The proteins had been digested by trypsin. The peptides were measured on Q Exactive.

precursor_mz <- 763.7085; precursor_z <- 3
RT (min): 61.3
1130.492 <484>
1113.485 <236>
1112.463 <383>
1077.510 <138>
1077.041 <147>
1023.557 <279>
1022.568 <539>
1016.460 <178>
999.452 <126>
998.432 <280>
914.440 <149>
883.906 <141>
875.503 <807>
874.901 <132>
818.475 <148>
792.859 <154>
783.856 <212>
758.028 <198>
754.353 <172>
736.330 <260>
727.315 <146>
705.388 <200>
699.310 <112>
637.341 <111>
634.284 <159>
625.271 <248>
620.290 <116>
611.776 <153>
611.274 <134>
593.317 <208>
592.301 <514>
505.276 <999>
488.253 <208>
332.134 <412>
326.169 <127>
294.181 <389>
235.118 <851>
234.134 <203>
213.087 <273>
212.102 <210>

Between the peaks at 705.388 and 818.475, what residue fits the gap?
The two peaks differ by 113.087; this matches leucine or isoleucine (L/I), residue mass 113.084.

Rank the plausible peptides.
HPDLSGFFDNHFGLISPNFK
Confidence in the match: very strong, 99%

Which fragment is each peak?
212.102 = int. PN, 213.087 = int. PD, 235.118 = b2, 294.181 = y2, 326.169 = int. PDL, 332.134 = b3-H2O, 488.253 = y4-NH3, 505.276 = y4, 592.301 = y5, 625.271 = b11-H2O^2+, 634.284 = b11^2+, 637.341 = y11^2+, 699.310 = b12-NH3^2+, 705.388 = y6, 727.315 = b13-H2O^2+, 736.330 = b13^2+, 754.353 = b7, 758.028 = prec-NH3^3+, 783.856 = b14-H2O^2+, 792.859 = b14^2+, 818.475 = y7, 875.503 = y8, 883.906 = b16-H2O^2+, 998.432 = b9-H2O, 1016.460 = b9, 1022.568 = y9, 1112.463 = b10-H2O, 1113.485 = b10-NH3, 1130.492 = b10

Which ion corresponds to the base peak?
m/z 505.276, ion y4, the last 4 residues (PNFK), charge 1+.